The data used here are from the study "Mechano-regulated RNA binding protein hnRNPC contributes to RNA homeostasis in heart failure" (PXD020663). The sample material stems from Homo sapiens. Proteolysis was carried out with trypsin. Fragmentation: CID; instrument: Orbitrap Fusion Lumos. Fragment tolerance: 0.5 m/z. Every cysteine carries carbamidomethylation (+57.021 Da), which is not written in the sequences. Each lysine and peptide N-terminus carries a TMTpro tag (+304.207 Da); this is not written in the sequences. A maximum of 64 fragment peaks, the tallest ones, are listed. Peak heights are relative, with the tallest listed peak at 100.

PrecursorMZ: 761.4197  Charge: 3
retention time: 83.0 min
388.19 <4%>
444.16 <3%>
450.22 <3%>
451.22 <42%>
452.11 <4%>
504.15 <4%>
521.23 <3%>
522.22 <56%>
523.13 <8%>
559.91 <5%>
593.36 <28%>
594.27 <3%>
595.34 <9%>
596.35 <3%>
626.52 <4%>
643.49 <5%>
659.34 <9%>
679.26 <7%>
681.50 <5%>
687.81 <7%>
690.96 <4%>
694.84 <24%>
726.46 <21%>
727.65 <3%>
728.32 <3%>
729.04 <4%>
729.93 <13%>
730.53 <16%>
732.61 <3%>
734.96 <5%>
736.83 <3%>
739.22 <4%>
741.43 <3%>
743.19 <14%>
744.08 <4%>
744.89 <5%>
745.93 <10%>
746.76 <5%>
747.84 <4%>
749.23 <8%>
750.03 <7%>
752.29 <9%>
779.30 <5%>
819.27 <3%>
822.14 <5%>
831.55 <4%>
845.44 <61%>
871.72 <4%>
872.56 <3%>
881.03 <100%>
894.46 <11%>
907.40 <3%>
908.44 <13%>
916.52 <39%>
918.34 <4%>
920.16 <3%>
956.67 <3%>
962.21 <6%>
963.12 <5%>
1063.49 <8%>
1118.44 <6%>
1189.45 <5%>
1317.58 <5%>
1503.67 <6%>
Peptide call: NFIN(deam)NPLAQADWAAK
Probability correct: 65%
Other possibilities: N(deam)FINNPLAQADWAAK (20%); NFINN(deam)PLAQADWAAK (15%)
From protein: Myosin-9 (MYH9, P35579) | Location: 15-29
Peak identities, assuming the first:
388.19 <4%> ?
444.16 <3%> ?
450.22 <3%> ?
451.22 <42%> y1
452.11 <4%> y1 isotope
504.15 <4%> ?
521.23 <3%> ?
522.22 <56%> y2
523.13 <8%> y2 isotope
559.91 <5%> b7++
593.36 <28%> y3
594.27 <3%> y3 isotope
595.34 <9%> b8++
596.35 <3%> ?
626.52 <4%> ?
643.49 <5%> ?
659.34 <9%> b9++
679.26 <7%> ?
681.50 <5%> ?
687.81 <7%> y10++
690.96 <4%> ?
694.84 <24%> b10++
726.46 <21%> ?
727.65 <3%> ?
728.32 <3%> ?
729.04 <4%> ?
729.93 <13%> ?
730.53 <16%> ?
732.61 <3%> ?
734.96 <5%> ?
736.83 <3%> ?
739.22 <4%> ?
741.43 <3%> ?
743.19 <14%> b11-H2O++
744.08 <4%> ?
744.89 <5%> y11++
745.93 <10%> ?
746.76 <5%> ?
747.84 <4%> ?
749.23 <8%> ?
750.03 <7%> ?
752.29 <9%> b11++
779.30 <5%> y4
819.27 <3%> ?
822.14 <5%> ?
831.55 <4%> ?
845.44 <61%> b12++
871.72 <4%> ?
872.56 <3%> ?
881.03 <100%> b13++
894.46 <11%> y5
907.40 <3%> ?
908.44 <13%> b5
916.52 <39%> b14++
918.34 <4%> ?
920.16 <3%> ?
956.67 <3%> ?
962.21 <6%> ?
963.12 <5%> ?
1063.49 <8%> ?
1118.44 <6%> b7
1189.45 <5%> b8
1317.58 <5%> b9
1503.67 <6%> b11